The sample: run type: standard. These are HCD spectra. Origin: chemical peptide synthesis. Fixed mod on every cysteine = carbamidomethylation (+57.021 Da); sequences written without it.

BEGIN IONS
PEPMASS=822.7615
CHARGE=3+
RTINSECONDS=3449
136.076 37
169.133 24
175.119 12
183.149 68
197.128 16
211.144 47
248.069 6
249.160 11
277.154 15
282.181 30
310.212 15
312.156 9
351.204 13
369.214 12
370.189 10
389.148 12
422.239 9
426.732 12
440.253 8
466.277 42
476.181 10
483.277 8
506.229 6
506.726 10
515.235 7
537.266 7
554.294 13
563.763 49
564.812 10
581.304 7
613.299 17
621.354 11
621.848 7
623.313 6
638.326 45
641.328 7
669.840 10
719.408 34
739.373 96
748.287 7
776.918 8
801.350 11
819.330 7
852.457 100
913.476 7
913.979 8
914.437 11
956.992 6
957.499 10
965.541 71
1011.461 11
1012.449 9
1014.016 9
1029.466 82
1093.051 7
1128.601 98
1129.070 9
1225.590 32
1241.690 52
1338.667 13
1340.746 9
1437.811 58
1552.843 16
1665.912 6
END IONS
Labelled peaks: y1 +R (175.119), y3 +KY (466.277), y4 +D (581.304), y5 +G (638.326), y6 +T (739.373), y6^2+ (370.189), y7 +L (852.457), y7^2+ (426.732), y8 +L (965.541), y8^2+ (483.277), y9 +Y (1128.601), y9^2+ (564.812), y10 +L (1241.690), y10^2+ (621.354), y11 +V (1340.746), y12 +P (1437.811), y12^2+ (719.408), y13 +D (1552.843), y13^2+ (776.918), y14 +L (1665.912), y15^2+ +C (913.476), y16^2+ +S (956.992), y17^2+ +N (1014.016), y19^2+ +SA (1093.051), b2 +PL (211.144), b3 +A (282.181), b4 +S (369.214), b5 +A (440.253), b6 +N (554.294), b7 +S (641.328), b8 +C (801.350), b9 +L (914.437), b10 +D (1029.466), b12 +PV (1225.590), b13 +L (1338.667), b4-18 (351.204), b5-18 (422.239), b6-17 (537.266), b7-18 (623.313), b10-18 (1011.461), b10-17 (1012.449), a2 (183.149), internal PV-28 (169.133), internal PV (197.128), internal SC (248.069), internal LY-28 (249.160), internal LY (277.154), internal PVL (310.212), internal DPV (312.156), internal CLD (389.148), internal SCLD (476.181), imm Y (136.076), y15^2+ M+1 (913.979), y16^2+ M+1 (957.499)
Best match: PLASANSCLDPVLYLLTGDKYR
Estimated confidence: 99%
Chemical formula: C110H176N28O34S | Monoisotopic mass: 2465.2624 Da | Neutral mass: 2465.263 Da